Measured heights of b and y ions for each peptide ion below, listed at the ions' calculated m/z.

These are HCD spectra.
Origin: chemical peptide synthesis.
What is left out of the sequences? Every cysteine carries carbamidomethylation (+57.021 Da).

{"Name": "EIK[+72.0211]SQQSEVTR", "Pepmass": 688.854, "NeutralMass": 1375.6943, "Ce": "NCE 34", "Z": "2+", "mzs": [175.119, 243.134, 276.167, 375.235, 424.217, 443.250, 467.733, 504.278, 530.282, 551.275, 567.791, 591.310, 624.333, 658.341, 719.368, 786.399, 847.427, 873.431, 934.459, 1134.575, 1247.659], "intensities": [65, 27, 109, 98, 4, 70, 2, 64, 5, 1, 48, 252, 3, 2, 257, 2, 259, 2, 999, 311, 2], "assignment": ["y1+", "b2+", "y2+", "y3+", "y7++", "b3+", "y8++", "y4+", "b4+", "b9++", "y9++", "y5+", "y10++", "b5+", "y6+", "b6+", "y7+", "b7+", "y8+", "y9+", "y10+"]}

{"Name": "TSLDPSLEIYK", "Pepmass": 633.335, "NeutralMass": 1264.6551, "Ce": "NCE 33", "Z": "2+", "mzs": [147.113, 189.087, 302.171, 310.176, 417.198, 423.260, 425.239, 482.753, 552.303, 601.283, 665.387, 752.419, 849.472, 964.499, 1077.583, 1119.557, 1164.615], "intensities": [201, 347, 29, 108, 108, 85, 419, 18, 74, 14, 75, 113, 999, 283, 141, 17, 23], "assignment": ["y1+", "b2+", "b3+", "y2+", "b4+", "y3+", "y7++", "y8++", "y4+", "b6+", "y5+", "y6+", "y7+", "y8+", "y9+", "b10+", "y10+"]}

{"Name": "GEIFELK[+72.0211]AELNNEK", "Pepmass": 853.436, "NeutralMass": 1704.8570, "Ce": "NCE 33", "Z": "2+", "mzs": [147.113, 187.071, 276.155, 300.155, 390.198, 447.224, 504.241, 509.264, 576.266, 617.325, 746.368, 817.405, 889.467, 1017.521, 1130.605, 1259.648, 1406.716], "intensities": [474, 484, 105, 639, 491, 119, 539, 53, 152, 400, 441, 999, 65, 752, 502, 502, 209], "assignment": ["y1+", "b2+", "y2+", "b3+", "y3+", "b4+", "y4+", "y8++", "b5+", "y5+", "y6+", "y7+", "b7+", "y8+", "y9+", "y10+", "y11+"]}

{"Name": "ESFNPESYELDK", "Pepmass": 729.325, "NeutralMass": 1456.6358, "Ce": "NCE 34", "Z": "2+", "mzs": [147.113, 217.082, 262.140, 364.150, 375.224, 478.193, 490.732, 504.266, 667.330, 754.362, 883.404, 980.457, 1094.500, 1241.568], "intensities": [146, 97, 103, 24, 106, 29, 207, 109, 87, 240, 105, 999, 153, 49], "assignment": ["y1+", "b2+", "y2+", "b3+", "y3+", "b4+", "y8++", "y4+", "y5+", "y6+", "y7+", "y8+", "y9+", "y10+"]}

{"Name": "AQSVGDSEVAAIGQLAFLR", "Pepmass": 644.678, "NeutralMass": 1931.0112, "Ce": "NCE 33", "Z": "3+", "mzs": [175.119, 200.103, 287.135, 288.203, 386.203, 435.271, 459.282, 506.309, 558.252, 619.393, 747.451, 774.326, 804.473, 873.395, 917.557, 944.432, 988.594, 1015.469, 1059.631, 1158.699], "intensities": [229, 169, 56, 60, 25, 178, 14, 280, 27, 177, 179, 152, 999, 55, 309, 92, 240, 86, 216, 59], "assignment": ["y1+", "b2+", "b3+", "y2+", "b4+", "y3+", "y8++", "y4+", "b6+", "y5+", "y6+", "b8+", "y7+", "b9+", "y8+", "b10+", "y9+", "b11+", "y10+", "y11+"]}

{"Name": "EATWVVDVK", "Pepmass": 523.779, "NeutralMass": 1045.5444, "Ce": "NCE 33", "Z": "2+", "mzs": [147.113, 201.087, 246.181, 302.135, 361.208, 373.216, 423.740, 460.277, 488.214, 559.345, 745.424, 846.472, 917.509], "intensities": [311, 170, 806, 54, 337, 41, 21, 612, 9, 999, 393, 257, 37], "assignment": ["y1+", "b2+", "y2+", "b3+", "y3+", "y6++", "y7++", "y4+", "b4+", "y5+", "y6+", "y7+", "y8+"]}

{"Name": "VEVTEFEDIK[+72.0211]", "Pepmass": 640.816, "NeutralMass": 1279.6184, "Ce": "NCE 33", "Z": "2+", "mzs": [229.118, 328.187, 477.227, 558.277, 576.288, 723.356, 834.388, 852.399, 953.446, 1052.515, 1181.557], "intensities": [999, 73, 43, 21, 138, 279, 34, 253, 661, 599, 169], "assignment": ["b2+", "b3+", "y7++", "b5+", "y4+", "y5+", "b7+", "y6+", "y7+", "y8+", "y9+"]}

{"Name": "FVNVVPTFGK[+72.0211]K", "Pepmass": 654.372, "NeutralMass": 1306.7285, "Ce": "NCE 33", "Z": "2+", "mzs": [147.113, 247.144, 347.229, 361.187, 404.250, 460.255, 551.319, 581.319, 749.419, 848.488, 947.556, 1061.599, 1161.630], "intensities": [228, 257, 78, 453, 96, 150, 116, 53, 999, 304, 58, 223, 86], "assignment": ["y1+", "b2+", "y2+", "b3+", "y3+", "b4+", "y4+", "b10++", "y6+", "y7+", "y8+", "y9+", "b10+"]}

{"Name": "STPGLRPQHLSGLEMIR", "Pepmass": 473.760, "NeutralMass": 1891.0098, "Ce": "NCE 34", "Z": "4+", "mzs": [175.119, 189.087, 288.203, 419.243, 548.286, 568.651, 661.370, 718.392, 718.893, 775.435, 803.946, 805.424, 918.508], "intensities": [426, 305, 139, 358, 313, 205, 87, 298, 29, 45, 272, 999, 246], "assignment": ["y1+", "b2+", "y2+", "y3+", "y4+", "y15+++", "y5+", "y6+", "y12++", "y13++", "y14++", "y7+", "y8+"]}

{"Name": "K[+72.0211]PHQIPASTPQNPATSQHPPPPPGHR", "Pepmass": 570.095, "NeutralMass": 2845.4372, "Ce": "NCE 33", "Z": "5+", "mzs": [175.119, 185.103, 282.150, 282.156, 298.176, 311.171, 312.178, 330.682, 331.179, 338.692, 369.199, 379.209, 387.219, 422.737, 427.735, 435.235, 460.237, 466.252, 466.253, 492.588, 496.265, 516.777, 563.294, 563.305, 565.304, 603.810, 605.640, 629.333, 654.334, 660.358, 668.333, 676.378, 689.852, 738.379, 757.410, 795.400, 844.468, 854.463, 907.956, 931.500, 991.522, 1032.547, 1257.659], "intensities": [192, 13, 154, 154, 51, 14, 22, 83, 32, 86, 129, 241, 126, 61, 331, 72, 15, 291, 291, 121, 38, 76, 352, 352, 26, 51, 58, 25, 330, 185, 46, 421, 142, 654, 280, 143, 88, 999, 48, 53, 53, 145, 18], "assignment": ["y1+", "y3++", "b4++", "y5++", "b2+", "b8+++", "y2+", "y6++", "y9+++", "b5++", "y3+", "y7++", "b6++", "b7++", "y8++", "b3+", "y13+++", "y4+", "b8++", "y14+++", "y9++", "b9++", "b4+", "y5+", "b10++", "y11++", "y17+++", "b11++", "y12++", "y6+", "y19+++", "b5+", "y13++", "y14++", "y7+", "y15++", "b7+", "y8+", "y17++", "b8+", "y9+", "b9+", "b11+"]}

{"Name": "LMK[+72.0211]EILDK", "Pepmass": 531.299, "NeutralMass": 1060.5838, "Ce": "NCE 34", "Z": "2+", "mzs": [147.113, 245.132, 262.140, 375.224, 409.237, 445.248, 474.757, 488.308, 574.291, 617.350, 687.375, 817.467, 948.507], "intensities": [221, 92, 356, 345, 65, 126, 155, 235, 182, 338, 59, 999, 547], "assignment": ["y1+", "b2+", "y2+", "y3+", "y6++", "b3+", "y7++", "y4+", "b4+", "y5+", "b5+", "y6+", "y7+"]}